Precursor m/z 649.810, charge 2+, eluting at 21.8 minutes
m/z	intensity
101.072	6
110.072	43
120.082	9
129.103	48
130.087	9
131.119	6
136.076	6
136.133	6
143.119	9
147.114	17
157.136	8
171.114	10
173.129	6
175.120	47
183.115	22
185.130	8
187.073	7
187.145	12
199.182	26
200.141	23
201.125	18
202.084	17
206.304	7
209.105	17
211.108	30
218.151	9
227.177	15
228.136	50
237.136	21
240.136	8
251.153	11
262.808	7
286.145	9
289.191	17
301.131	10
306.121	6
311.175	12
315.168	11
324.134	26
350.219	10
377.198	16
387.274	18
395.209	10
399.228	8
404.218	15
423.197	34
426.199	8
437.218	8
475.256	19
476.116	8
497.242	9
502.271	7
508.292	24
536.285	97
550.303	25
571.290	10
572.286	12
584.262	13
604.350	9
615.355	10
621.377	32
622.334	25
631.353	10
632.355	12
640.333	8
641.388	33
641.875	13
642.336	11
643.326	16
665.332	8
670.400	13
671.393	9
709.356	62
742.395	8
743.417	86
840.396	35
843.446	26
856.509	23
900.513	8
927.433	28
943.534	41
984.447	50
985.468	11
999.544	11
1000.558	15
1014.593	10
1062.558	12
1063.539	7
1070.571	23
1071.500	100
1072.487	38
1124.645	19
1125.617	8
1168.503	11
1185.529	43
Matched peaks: 147.11 y1+, 218.15 y2+, 289.19 y3+, 404.22 y4+, 475.26 y5+, 709.36 y7+, 840.40 y8+, 927.43 y9+, 984.45 y10+, 1185.53 y12+, 228.14 b2+, 315.17 b3+, 129.10 y1-H2O+, 130.09 y1-NH3+, 201.13 y2-NH3+, 1168.50 y12-NH3+, 584.26 y12-H2O++, 211.11 b2-NH3+, 200.14 a2+, 120.08 imm F
Interpretation: INSGSMSFADAAK [high]
Modifications: none
Formula: C54H87N15O20S
Calculated mass: 1297.5973 Da
Intensity explained: 28%
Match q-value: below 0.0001

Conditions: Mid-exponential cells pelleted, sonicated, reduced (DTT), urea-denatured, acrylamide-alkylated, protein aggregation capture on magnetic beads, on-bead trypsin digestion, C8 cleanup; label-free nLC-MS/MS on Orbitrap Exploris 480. The sample: material: cells; genotype: wild type; treatment: electron donor: methanol; dose: 20 mM; medium: sulfate basal medium with cobalt and vitamin B12; time: mid-exponential phase. Proteolytic enzyme: trypsin. Fragmentation: HCD; instrument: Orbitrap Exploris 480.